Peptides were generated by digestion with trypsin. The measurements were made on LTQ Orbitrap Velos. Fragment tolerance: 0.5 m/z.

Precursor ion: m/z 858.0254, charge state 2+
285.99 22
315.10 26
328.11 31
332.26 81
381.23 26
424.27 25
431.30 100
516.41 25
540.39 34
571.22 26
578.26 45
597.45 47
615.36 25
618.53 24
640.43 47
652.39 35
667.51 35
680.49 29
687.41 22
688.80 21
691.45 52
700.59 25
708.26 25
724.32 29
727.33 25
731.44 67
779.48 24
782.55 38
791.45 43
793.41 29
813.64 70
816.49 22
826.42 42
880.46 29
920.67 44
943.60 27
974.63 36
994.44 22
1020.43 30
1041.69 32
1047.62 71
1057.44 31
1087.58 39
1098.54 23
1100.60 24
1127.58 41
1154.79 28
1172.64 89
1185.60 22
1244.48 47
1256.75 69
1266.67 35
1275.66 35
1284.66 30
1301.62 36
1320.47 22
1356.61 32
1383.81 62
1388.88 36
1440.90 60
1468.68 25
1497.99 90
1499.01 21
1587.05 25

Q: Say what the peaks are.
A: {"y4": 332.26, "b4-NH3": 424.27, "y5": 431.30, "y7-H2O": 597.45, "y7": 615.36, "b7": 791.45, "b10": 1100.60, "b11-NH3": 1154.79, "b13": 1383.81, "y14": 1388.88, "b14": 1440.90, "b15": 1497.99, "b15 isotope": 1499.01}

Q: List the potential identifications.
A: VLNNPPRPLVAIVGGAK, probability 99%